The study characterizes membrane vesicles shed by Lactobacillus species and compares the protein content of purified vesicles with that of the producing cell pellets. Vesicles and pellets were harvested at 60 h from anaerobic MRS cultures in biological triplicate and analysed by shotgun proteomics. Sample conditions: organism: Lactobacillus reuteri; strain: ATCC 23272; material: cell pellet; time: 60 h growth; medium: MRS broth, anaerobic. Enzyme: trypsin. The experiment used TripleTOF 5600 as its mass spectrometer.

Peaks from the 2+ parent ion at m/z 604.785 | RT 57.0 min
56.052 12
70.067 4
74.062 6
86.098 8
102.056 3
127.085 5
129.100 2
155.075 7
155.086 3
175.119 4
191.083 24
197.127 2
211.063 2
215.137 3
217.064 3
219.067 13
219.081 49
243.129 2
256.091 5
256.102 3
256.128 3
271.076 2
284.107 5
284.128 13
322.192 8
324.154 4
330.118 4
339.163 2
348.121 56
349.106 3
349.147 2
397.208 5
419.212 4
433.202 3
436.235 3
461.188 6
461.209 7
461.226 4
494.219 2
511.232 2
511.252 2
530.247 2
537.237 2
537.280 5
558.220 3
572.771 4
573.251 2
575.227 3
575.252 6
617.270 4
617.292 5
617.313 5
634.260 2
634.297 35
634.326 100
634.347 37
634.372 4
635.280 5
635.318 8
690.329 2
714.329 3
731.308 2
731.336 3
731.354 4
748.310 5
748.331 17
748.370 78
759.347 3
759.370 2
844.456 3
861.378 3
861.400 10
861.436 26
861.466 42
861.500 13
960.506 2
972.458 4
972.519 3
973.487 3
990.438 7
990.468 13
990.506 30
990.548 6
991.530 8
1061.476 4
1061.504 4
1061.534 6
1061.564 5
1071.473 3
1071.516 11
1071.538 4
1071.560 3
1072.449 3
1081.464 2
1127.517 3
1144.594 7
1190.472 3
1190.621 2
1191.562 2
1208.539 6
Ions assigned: y1 at 175.119, y2 at 322.192, y3 at 436.235, y4 at 537.280, y5 at 634.326, y6 at 748.370, y7 at 861.466, y8 at 990.506, y9 at 1061.534, b2 at 219.081, b3 at 348.121, b4 at 461.209, b5 at 575.252, y3-NH3 at 419.212, y5-NH3 at 617.313, y6-NH3 at 731.354, y7-NH3 at 844.456, y8-H2O at 972.519, y8-NH3 at 973.487, b2-CH4SO at 155.086, b3-CH4SO at 284.128, b3-H2O at 330.118, b4-CH4SO at 397.208, b5-CH4SO at 511.252, b5-NH3 at 558.220, a2 at 191.083, P immonium at 70.067, T immonium at 74.062, L/I immonium at 86.098, E immonium at 102.056
Best match: M(ox)AELNPTNFR
Assignment confidence: 99%
Chemical formula: C51H81N15O17S
Explained intensity: 55%
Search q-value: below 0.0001